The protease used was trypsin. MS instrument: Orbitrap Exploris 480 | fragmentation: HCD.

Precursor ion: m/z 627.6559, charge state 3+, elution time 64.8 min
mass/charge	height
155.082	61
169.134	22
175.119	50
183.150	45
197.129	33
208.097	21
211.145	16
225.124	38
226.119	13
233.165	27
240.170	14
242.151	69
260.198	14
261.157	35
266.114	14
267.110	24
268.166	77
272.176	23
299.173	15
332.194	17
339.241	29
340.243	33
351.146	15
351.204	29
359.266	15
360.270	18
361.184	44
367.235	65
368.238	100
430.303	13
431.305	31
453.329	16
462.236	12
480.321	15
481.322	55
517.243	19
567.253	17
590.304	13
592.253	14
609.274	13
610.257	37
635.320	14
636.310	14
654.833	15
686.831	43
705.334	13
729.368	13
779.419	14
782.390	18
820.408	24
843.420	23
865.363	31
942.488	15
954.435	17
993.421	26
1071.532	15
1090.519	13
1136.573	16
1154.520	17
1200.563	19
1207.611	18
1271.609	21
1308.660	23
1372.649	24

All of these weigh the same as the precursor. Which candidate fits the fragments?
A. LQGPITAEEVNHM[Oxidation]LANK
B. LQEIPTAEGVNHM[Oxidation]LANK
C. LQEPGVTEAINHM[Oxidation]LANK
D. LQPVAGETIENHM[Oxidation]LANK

Option A: LQGPITAEEVNHM[Oxidation]LANK.

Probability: 99%
Peak identities:
225.124 b2-NH3
242.151 b2
261.157 y2
268.166 int. GPI
299.173 b3
332.194 y3
636.310 y11^2
654.833 y12-CH4SO^2
686.831 y12^2
729.368 y6
779.419 y7-CH4SO
820.408 y15^2
843.420 y7
942.488 y8
1071.532 y9
1136.573 y10-CH4SO
1200.563 y10
1207.611 y11-CH4SO
1271.609 y11
1308.660 y12-CH4SO
1372.649 y12
Probable co-eluting peptide: FLQC[Carbamidomethyl]DSAWAR (2+), giving y1 175.119, y5 590.304, y6 705.334, y7 865.363, y8 993.421